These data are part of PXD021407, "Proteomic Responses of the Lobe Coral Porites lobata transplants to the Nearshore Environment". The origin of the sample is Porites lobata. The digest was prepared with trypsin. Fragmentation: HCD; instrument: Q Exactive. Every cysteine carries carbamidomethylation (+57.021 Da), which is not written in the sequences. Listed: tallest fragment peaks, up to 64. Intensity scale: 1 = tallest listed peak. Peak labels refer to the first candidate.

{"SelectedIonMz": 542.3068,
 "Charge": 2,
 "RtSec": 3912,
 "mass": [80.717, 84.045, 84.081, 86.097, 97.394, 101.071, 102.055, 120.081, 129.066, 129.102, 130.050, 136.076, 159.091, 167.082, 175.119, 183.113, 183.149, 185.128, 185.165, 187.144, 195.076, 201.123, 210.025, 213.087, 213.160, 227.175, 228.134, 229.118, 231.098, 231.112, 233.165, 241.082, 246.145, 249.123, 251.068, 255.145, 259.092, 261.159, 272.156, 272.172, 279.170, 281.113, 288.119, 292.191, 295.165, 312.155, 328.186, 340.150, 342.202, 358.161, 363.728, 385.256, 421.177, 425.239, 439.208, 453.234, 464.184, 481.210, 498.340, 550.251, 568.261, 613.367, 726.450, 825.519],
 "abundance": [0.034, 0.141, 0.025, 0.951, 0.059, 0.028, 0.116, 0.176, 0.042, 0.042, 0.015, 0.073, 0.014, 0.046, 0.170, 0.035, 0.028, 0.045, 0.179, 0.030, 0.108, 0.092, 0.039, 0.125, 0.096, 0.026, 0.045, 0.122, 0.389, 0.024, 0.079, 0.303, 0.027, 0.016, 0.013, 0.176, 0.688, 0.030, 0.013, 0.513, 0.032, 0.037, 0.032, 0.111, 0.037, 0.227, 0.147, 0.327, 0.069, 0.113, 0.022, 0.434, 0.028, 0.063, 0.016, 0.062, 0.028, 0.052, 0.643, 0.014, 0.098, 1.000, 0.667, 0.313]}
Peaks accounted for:
y1+: 175.119
y2+: 272.172
y3+: 385.256
y4+: 498.340
y5+: 613.367
y6+: 726.450
y6++: 363.728
y7+: 825.519
b2+: 259.092
b3+: 358.161
y2-NH3+: 255.145
b2-H2O+: 241.082
b3-H2O+: 340.150
b4-H2O+: 453.234
b5-H2O+: 568.261
a1+: 102.055
a2+: 231.098
internal VL-CO: 185.165
internal EV-CO: 201.123
internal VL: 213.160
internal IL: 227.175
internal EV: 229.118
internal VLD: 328.186
internal EVL: 342.202
imm E-H2O: 84.045
imm L/I: 86.097
What it could be:
* EEVLDILPR	0.99
Formula: C48H82N12O16; Precursor error: +1.7 ppm; Explained intensity: 81%; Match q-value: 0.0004; Measured neutral mass: 1082.599 Da